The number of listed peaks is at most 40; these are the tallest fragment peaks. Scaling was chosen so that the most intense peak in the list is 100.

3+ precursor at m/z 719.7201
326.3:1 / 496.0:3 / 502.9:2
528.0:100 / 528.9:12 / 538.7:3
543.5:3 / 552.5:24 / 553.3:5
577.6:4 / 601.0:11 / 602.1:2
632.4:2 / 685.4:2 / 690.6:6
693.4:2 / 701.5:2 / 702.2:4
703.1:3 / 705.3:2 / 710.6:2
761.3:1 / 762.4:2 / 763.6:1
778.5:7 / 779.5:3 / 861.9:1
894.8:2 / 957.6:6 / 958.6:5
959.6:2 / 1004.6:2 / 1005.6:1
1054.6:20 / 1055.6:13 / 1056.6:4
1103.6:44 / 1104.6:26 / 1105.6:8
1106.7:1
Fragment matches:
632.4 y5
957.6 y8
1054.6 y9
528.0 y9++
577.6 y10++
778.5 b6
1004.6 b8
502.9 b8++
1103.6 b9
552.5 b9++
601.0 b10++
543.5 b9-H2O++
779.5 b6 isotope
1005.6 b8 isotope
1055.6 y9 isotope
1104.6 b9 isotope
Possible peptides:
#1 [+57.0215]-TQQHILPEVPPVENFPVR | 30%
#2 TQQH[+57.0215]ILPEVPPVENFPVR | 5%
The peaks do not settle the modification site.
Neutral mass: 2156.138 Da

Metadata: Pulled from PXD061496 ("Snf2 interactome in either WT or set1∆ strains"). The biological material was derived from Saccharomyces cerevisiae. Sample conditions: material: Snf2-GFP affinity purification; extract: GFP nanobody pull-down, in-gel trypsin digest. Cleaved with trypsin. Acquisition was done on Orbitrap Fusion. Low-resolution MS/MS; allow 0.5 m/z on fragment masses.